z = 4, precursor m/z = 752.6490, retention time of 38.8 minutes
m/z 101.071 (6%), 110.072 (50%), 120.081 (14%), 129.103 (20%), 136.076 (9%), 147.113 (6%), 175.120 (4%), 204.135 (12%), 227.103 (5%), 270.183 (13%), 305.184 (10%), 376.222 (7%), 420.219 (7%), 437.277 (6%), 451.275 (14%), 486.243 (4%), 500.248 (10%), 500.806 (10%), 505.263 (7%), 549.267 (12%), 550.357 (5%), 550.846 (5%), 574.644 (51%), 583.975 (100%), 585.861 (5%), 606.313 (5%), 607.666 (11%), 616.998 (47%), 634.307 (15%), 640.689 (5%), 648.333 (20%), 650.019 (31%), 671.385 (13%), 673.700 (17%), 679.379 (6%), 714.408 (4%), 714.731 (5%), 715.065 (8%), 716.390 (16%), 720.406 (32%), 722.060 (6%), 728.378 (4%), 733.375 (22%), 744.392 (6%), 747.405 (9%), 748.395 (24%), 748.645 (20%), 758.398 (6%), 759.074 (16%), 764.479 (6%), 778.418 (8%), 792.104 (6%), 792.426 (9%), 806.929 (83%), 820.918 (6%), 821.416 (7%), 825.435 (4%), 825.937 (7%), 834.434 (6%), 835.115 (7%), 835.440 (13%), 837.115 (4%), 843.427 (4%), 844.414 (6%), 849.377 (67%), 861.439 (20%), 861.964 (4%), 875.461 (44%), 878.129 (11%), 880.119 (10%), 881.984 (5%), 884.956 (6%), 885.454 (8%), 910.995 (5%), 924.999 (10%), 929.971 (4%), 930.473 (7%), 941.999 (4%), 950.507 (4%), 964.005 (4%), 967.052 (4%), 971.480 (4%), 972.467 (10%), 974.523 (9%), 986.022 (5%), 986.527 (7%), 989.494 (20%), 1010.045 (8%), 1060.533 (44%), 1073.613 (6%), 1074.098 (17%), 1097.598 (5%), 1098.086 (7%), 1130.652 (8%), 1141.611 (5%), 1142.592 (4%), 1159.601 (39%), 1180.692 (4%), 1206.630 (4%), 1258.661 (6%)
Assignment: RVEDSFDPIRLGGIGHVVAQQVEEATGK
Assignment confidence: near certain, 99%
Modified residues: none; Calculated monoisotopic mass: 3006.5523 Da; Share of listed intensity explained: 67%; Cleavages seen: 16 of 27; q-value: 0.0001; Observed mass: 3006.567 Da; Order taken from the database: R1-D4, S5-D7, P8-I14
Fragment annotation: 101.07: imm Q, 110.07: imm H, 120.08: b2-NH3^2, 129.10: y1-H2O, 147.11: y1, 204.14: y2, 270.18: int. VVA, 305.18: y3, 376.22: y4, 486.24: y9-H2O^2, 500.25: b4, 505.26: y5, 583.98: b16^3, 617.00: b17^3, 634.31: y6, 650.02: b18^3, 673.70: b19^3, 716.39: b20^3, 720.41: y21^3, 733.38: y7, 748.40: p-NH3^4, 748.65: p-NH3^4+i, 759.07: b21^3, 778.42: b14^2, 806.93: b15^2, 835.12: b23^3, 843.43: y8-H2O, 844.41: y8-NH3, 849.38: b7, 861.44: y8, 875.46: b16^2, 878.13: b24^3, 925.00: b17^2, 971.48: y9-H2O, 972.47: y9-NH3, 974.52: b18^2, 989.49: y9, 1010.05: b19^2, 1060.53: y10, 1159.60: y11, 1258.66: y12

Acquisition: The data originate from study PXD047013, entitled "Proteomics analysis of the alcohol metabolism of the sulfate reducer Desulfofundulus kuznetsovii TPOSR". This sample is of Desulfofundulus sp. TPOSR origin. Recorded for this sample: strain: TPOSR (DSM 110707); genome: GCF_011393055.1; material: cells; treatment: lactate (20 mM) as electron donor; time: mid-exponential phase. Protein digestion was performed with trypsin. Setup: Orbitrap Exploris 480, HCD.